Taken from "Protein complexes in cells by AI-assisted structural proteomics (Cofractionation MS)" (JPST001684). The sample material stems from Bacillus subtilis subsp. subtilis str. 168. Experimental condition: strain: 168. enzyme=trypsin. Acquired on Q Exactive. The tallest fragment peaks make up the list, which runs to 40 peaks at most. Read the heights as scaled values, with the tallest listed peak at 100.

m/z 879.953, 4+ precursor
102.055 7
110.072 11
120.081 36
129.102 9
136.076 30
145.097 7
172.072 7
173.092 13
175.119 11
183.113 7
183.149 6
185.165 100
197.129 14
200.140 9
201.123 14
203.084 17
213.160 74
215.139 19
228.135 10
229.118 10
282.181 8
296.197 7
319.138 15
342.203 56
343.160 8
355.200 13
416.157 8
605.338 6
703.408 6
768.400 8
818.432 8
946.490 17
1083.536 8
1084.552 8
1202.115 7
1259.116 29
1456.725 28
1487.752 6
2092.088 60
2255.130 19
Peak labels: 175.119 (y1 +R), 703.408 (y7), 818.432 (y8 +D), 946.490 (y9 +Q), 1083.536 (y10 +H), 1487.752 (y13 +YIQ), 2092.088 (y19), 2255.130 (y20 +Y), 1259.116 (y22++ +DF), 213.160 (b2 +IV), 342.203 (b3 +E), 185.165 (a2), 172.072 (NG internal), 200.140 (IN-CO internal), 201.123 (VE-CO internal), 228.135 (IN internal), 229.118 (VE internal), 319.138 (NGF internal), 343.160 (NID internal), 605.338 (PTGHLV internal), 102.055 (imm E), 110.072 (imm H), 120.081 (imm F), 136.076 (imm Y)
Candidates:
  IVEINGFNIDFYPTGHLVYIQHQDTTGVIGR: 0.90
Formula: C161H242N42O47 | Calculated monoisotopic mass: 3515.7838 Da | Share of listed intensity explained: 76% | Bonds covered: 11 of 30 | Organism: Bacillus subtilis | Residues whose order the peaks leave open: I1-V2, I4-I9, D10-F11, P13-V18, Y19-Q21, T25-G30